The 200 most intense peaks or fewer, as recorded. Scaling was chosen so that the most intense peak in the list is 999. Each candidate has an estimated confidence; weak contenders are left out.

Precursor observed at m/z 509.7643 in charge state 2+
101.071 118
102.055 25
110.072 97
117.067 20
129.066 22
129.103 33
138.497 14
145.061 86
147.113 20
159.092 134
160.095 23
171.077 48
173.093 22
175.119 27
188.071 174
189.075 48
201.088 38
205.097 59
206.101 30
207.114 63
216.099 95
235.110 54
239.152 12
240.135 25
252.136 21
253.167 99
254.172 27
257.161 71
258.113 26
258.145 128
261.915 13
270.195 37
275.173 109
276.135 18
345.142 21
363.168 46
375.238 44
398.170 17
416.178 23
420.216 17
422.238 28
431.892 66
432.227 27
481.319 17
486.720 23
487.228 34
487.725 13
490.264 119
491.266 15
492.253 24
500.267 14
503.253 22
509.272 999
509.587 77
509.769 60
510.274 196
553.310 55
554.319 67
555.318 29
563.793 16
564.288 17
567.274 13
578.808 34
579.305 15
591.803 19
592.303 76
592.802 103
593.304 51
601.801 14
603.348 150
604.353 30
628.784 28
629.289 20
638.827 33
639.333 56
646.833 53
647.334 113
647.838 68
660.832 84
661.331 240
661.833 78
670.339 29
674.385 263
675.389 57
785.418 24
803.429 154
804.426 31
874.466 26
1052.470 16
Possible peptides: {"SGAEAIDTVR": "99%"}
PTMs: none
Formula: C41H71N13O17
Calculated monoisotopic mass: 1017.5091 Da
Precursor mass error: +4.9 ppm
Backbone bonds with an ion: 7 of 9
Taxon: Nitratidesulfovibrio vulgaris
Order not shown by the fragments: S1-G2, T8-V9
Fragment assignments: imm. E at 102.055 | a_2 at 117.067 | b_2 at 145.061 | y_1 at 175.119 | b_3 at 216.099 | y_2-NH3 at 257.161 | b_4 at 345.142 | y_3 at 375.238 | b_5-H2O at 398.170 | b_5 at 416.178 | y_4 at 490.264 | y_4 M+1 at 491.266 | y_5 at 603.348 | y_5 M+1 at 604.353 | y_6 at 674.385 | y_6 M+1 at 675.389 | y_7-H2O at 785.418 | y_7 at 803.429 | y_7 M+1 at 804.426 | y_8 at 874.466

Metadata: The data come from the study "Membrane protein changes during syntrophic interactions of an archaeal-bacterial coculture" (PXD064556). The study's record names Nitratidesulfovibrio vulgaris str. Hildenborough and Methanococcus maripaludis S2. The sample: material: whole cells; medium: CCMA medium, anaerobic, 37 °C; time: stationary phase. The enzyme used for digestion was trypsin. Fragmentation: HCD; instrument: Orbitrap Exploris 480.